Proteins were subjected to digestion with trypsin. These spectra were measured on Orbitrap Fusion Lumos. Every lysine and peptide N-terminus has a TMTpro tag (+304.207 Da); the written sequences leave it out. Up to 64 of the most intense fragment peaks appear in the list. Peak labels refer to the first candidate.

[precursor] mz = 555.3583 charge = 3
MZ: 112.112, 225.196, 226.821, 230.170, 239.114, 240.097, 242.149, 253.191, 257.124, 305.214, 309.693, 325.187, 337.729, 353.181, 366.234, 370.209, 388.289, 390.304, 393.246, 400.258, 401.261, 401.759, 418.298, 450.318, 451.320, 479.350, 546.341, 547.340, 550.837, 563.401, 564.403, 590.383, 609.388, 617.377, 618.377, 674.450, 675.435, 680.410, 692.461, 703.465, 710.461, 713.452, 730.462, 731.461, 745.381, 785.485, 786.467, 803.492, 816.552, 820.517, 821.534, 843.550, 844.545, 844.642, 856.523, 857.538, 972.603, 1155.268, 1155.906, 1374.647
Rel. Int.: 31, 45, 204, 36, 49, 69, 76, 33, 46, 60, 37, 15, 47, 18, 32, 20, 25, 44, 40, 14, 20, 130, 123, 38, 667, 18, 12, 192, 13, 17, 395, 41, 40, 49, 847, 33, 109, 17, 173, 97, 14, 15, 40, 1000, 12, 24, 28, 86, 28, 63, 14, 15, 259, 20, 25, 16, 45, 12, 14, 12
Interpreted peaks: y1 (451.320) | y2 (564.403) | y3 (692.461) | y4 (820.517) | b1 (418.298) | b2 (547.340) | b3 (618.377) | b4 (731.461) | b5 (844.545) | b6 (972.603) | y3-H2O (674.450) | y3-NH3 (675.435) | y4-NH3 (803.492) | b4-H2O (713.452) | a1 (390.304) | a3 (590.383) | a4 (703.465) | a5 (816.552) | int IQ (242.149) | int QQ (257.124) | int IQQ (370.209) | tag ion (305.214)
Best match: IEALIQQLK, probability 99%
Modifications: only the fixed ones
Elemental formula: C64[13C]14H136N14[15N]4O20
Calculated mass: 1663.0529 Da
Mass error: +0.1 ppm
Cleavages seen: 8 of 8
Observed mass: 1663.053 Da
Order taken from the database: none